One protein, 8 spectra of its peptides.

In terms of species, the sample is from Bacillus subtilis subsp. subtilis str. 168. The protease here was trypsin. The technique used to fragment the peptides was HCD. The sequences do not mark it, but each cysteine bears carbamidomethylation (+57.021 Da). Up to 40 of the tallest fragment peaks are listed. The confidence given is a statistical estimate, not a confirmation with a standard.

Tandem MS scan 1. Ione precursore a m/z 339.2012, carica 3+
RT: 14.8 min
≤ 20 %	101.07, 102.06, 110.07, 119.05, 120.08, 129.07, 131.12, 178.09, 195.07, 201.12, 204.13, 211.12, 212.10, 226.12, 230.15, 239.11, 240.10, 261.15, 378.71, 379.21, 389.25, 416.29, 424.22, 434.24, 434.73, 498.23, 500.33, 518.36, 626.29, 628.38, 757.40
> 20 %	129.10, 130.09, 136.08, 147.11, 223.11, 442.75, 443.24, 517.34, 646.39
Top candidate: IQQETRLK (0.99)
Peak identities: imm. Q at 101.07, imm. E at 102.06, y1-18 at 129.10, y1-17 at 130.09, y1 at 147.11, y6-17(2+) at 379.21, y3 at 416.29, y7-18(2+) at 442.75, y7-17(2+) at 443.24, y4 at 517.34, y5-18 at 628.38, y5 at 646.39

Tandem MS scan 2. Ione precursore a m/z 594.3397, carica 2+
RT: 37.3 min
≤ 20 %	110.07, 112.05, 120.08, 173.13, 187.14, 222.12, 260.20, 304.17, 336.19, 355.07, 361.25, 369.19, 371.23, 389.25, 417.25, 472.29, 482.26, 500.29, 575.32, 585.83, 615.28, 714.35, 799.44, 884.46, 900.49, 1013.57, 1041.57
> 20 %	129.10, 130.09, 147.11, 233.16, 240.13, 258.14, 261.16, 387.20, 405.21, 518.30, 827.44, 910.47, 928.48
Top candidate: NSGAREVLTIK (0.99)
Peak identities: y1-18 at 129.10, y1-17 at 130.09, y1 at 147.11, y2 at 260.20, y3 at 361.25, b8-18(2+) at 405.21, parent-17(2+) at 585.83, b6 at 615.28, b7 at 714.35, a8 at 799.44, b8 at 827.44, a9 at 900.49, b9-18 at 910.47, b9 at 928.48, a10 at 1013.57, b10 at 1041.57

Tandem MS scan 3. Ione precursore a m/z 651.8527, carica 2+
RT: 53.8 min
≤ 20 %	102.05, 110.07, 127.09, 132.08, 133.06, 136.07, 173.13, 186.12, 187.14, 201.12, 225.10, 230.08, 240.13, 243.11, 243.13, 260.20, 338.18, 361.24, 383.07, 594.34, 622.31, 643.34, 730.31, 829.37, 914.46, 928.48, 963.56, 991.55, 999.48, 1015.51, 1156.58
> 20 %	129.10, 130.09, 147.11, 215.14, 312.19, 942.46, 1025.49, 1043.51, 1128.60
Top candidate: DNSGAREVLTIK (0.99)
Peak identities: imm. E at 102.05, y1-18 at 129.10, y1-17 at 130.09, y1 at 147.11, internal LT-28 at 187.14, internal LT at 215.14, b2 at 230.08, y2 at 260.20, y3 at 361.24, y11(2+) at 594.34, parent-17(2+) at 643.34, b7 at 730.31, b8 at 829.37, a9 at 914.46, b9 at 942.46, a10 at 1015.51, b10-18 at 1025.49, b10 at 1043.51, a11 at 1128.60, b11 at 1156.58

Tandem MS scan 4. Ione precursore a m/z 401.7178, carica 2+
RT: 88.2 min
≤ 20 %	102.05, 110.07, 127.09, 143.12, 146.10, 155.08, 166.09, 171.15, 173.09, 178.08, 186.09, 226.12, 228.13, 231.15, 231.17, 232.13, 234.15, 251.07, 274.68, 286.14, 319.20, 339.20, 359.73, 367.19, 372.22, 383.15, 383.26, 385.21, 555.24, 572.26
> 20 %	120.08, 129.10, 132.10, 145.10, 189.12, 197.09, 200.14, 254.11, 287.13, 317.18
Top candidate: TANIGDVI (0.95)
Peak identities: y1 at 132.10, a2 at 145.10, b2-18 at 155.08, b2 at 173.09, y2 at 231.17, internal IGD at 286.14, b3 at 287.13, y4-18 at 385.21, b6-17 at 555.24, b6 at 572.26

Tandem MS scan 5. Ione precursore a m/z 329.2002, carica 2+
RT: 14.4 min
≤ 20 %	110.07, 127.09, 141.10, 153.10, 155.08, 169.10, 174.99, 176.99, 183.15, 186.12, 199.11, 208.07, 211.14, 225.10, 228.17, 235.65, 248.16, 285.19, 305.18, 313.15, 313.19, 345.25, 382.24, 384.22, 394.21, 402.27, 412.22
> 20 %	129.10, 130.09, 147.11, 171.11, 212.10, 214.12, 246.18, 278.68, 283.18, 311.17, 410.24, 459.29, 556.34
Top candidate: TPGGVVK (0.99)
Peak identities: internal PG-28 at 127.09, y1-18 at 129.10, y1-17 at 130.09, y1 at 147.11, internal PG at 155.08, a2 at 171.11, b2 at 199.11, internal PGG at 212.10, internal GGV at 214.12, y2-18 at 228.17, y2 at 246.18, y6(2+) at 278.68, internal PGGV at 311.17, b4 at 313.15, internal GGVV at 313.19, y3 at 345.25, a5 at 384.22, b5-18 at 394.21, y4 at 402.27, internal PGGVV at 410.24, b5 at 412.22, y5 at 459.29, y6 at 556.34

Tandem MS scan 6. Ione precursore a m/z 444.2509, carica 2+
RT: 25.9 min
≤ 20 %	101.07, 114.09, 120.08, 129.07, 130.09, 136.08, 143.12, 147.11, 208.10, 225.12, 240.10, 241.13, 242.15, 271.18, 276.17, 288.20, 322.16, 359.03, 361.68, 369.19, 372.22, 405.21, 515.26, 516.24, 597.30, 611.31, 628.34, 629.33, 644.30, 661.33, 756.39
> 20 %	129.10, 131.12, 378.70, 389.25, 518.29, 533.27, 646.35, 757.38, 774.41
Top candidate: IQQETRL (0.99)
Peak identities: imm. Q at 101.07, y1-18 at 114.09, b2-17 at 225.12, b2 at 242.15, y2-17 at 271.18, y2 at 288.20, y3-17 at 372.22, b6(2+) at 378.70, y3 at 389.25, internal QETR at 515.26, y4 at 518.29, y5-18 at 628.34, y5-17 at 629.33, y5 at 646.35, b6 at 756.39, y6-17 at 757.38, y6 at 774.41

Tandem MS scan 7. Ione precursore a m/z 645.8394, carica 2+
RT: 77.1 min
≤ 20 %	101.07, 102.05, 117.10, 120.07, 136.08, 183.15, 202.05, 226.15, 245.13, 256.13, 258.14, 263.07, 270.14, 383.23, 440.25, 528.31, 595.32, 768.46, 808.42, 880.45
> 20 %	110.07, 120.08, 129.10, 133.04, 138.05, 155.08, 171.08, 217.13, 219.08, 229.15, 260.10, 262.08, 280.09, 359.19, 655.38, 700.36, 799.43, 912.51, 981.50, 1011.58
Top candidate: KTANIGDVIVCT (0.99)
Peak identities: y1-18 at 102.05, y1 at 120.07, imm. C(cam) at 133.04, y2-18 at 262.08, y2 at 280.09, b5 at 528.31, b7 at 700.36, b8 at 799.43, b9 at 912.51, b10 at 1011.58

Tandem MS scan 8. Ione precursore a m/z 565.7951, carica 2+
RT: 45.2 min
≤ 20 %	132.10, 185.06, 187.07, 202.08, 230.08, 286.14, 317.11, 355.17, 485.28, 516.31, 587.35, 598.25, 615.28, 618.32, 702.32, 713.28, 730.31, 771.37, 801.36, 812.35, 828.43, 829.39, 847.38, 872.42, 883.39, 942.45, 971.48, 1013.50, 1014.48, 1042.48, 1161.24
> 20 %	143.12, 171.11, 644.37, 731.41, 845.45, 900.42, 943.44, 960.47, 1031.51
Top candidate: VADNSGAREVL (0.99)
Peak identities: y1 at 132.10, a2 at 143.12, b2 at 171.11, internal AD at 187.07, internal NS at 202.08, internal DN at 230.08, b3 at 286.14, internal DNS at 317.11, y4 at 516.31, y5 at 587.35, y6 at 644.37, y7 at 731.41, b8 at 771.37, y8 at 845.45, a9 at 872.42, b9-17 at 883.39, b9 at 900.42, y9-18 at 942.45, y9-17 at 943.44, y9 at 960.47, y10-18 at 1013.50, y10-17 at 1014.48, y10 at 1031.51

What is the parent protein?
Large ribosomal subunit protein uL14 (rplN, P12875).

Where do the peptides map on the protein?
IQQETRL (2-8), IQQETRLK (2-9), VADNSGAREVL (10-20), DNSGAREVLTIK (12-23), NSGAREVLTIK (13-23), KTANIGDVIVCT (31-42), TANIGDVI (32-39), TPGGVVK (47-53).

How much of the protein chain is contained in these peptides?
The peptides include 41 of the 122 residues of the protein (34%).